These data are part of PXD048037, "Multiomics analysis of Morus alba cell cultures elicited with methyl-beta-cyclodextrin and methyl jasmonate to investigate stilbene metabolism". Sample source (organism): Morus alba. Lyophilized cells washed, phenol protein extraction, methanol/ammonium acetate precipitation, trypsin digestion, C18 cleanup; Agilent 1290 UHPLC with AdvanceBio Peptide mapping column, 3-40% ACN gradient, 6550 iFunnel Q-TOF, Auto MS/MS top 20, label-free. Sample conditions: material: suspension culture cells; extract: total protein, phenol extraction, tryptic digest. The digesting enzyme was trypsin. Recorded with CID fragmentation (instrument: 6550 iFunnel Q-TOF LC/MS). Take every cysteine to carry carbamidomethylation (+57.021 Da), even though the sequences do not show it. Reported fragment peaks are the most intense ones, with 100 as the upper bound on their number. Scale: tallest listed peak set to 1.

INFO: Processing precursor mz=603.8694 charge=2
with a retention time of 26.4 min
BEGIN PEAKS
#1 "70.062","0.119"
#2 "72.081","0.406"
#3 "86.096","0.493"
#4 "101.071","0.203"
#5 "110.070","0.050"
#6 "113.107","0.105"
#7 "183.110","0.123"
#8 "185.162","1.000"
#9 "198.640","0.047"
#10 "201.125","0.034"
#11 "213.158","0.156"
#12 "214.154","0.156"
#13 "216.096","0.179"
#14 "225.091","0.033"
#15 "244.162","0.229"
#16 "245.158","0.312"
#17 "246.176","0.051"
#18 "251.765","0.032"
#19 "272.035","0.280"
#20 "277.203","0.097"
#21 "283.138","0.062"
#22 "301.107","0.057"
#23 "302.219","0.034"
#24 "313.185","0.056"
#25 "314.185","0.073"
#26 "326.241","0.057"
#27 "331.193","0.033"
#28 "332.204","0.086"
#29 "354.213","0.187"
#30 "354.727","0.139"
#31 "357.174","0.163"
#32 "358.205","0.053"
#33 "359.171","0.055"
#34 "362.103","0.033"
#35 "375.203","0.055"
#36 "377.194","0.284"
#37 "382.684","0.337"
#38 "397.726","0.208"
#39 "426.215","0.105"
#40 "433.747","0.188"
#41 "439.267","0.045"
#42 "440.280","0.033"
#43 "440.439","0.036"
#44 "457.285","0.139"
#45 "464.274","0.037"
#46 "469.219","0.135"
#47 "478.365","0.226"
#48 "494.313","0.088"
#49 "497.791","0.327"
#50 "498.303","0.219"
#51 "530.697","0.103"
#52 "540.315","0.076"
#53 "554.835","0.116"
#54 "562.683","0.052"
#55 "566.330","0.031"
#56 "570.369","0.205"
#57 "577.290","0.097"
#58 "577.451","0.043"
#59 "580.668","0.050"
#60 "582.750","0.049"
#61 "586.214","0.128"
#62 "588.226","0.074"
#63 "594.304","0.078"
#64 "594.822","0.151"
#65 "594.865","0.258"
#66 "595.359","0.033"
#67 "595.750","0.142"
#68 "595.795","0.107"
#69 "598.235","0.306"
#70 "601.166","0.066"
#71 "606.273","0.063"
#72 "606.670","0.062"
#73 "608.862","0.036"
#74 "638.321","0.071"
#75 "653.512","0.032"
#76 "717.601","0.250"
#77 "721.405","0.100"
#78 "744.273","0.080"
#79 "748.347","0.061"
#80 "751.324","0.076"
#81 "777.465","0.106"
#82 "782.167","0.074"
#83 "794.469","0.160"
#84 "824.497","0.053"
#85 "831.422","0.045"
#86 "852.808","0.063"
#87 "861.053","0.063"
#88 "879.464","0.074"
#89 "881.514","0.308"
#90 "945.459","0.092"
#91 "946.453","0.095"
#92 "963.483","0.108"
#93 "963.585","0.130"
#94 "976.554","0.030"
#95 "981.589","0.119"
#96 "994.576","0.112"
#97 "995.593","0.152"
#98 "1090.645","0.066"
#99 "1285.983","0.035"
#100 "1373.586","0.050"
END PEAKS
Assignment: VILSSHLGRPK - secure, 99%
Modifications: none | Precursor mass error: -0.2 ppm | Share of listed intensity explained: 34% | Bond coverage: 7 of 10 | Residues the ladder does not order: V1-I2, G8-R9, P10-K11
Fragment ions: 70.062 P immonium; 72.081 V immonium; 86.096 L/I immonium; 110.070 H immonium; 185.162 a2; 213.158 b2; 244.162 y2; 326.241 b3; 354.213 y6^2; 397.726 y7^2; 457.285 y4; 497.791 y9^2; 570.369 y5; 594.865 parent-H2O^2; 595.359 parent-NH3^2; 794.469 y7; 976.554 y9-H2O; 994.576 y9; 1090.645 y10-NH3